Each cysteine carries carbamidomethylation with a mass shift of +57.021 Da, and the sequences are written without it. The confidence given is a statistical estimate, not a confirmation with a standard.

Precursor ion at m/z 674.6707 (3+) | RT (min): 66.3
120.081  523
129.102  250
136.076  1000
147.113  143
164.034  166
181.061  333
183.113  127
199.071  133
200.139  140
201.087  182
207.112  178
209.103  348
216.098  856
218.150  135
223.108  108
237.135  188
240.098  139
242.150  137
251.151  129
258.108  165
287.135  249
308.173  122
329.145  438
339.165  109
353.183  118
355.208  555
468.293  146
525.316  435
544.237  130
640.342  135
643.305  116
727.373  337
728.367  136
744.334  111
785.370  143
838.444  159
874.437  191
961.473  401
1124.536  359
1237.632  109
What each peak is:
120.081  imm F
129.102  y1-H2O
136.076  imm Y
147.113  y1
199.071  b2-NH3
200.139  y2-H2O
201.087  internal-AE
209.103  internal-HA
216.098  b2
218.150  y2
240.098  internal-EQ-H2O
242.150  internal-VAA
251.151  internal-LH
258.108  internal-EQ
287.135  b3
308.173  internal-GLH
329.145  internal-QAE
355.208  y3
468.293  y4
525.316  y5
544.237  b5
640.342  y6
643.305  b6
727.373  y7
874.437  y8
961.473  y9
1124.536  y10
1237.632  y11
Best match: SQAEQVAAIYSFSDGLHAK (99%)
PTMs: none | Precursor error: +2.4 ppm | Matched intensity: 81% | Bonds covered: 15 of 18 | Protein match: Adenylate/guanylate cyclase catalytic domain protein (TDE_0401, Q73QP2) | Measured neutral mass: 2020.990 Da | Residues whose order the peaks leave open: S1-Q2, E4-Q5

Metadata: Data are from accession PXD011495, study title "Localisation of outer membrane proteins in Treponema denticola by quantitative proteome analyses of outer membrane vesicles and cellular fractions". Organism of origin: Treponema denticola ATCC 35405. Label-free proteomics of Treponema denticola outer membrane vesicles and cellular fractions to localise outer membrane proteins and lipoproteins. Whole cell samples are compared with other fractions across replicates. Experimental condition: strain: ATCC 35405. Digestion: trypsin. Recorded on Q Exactive.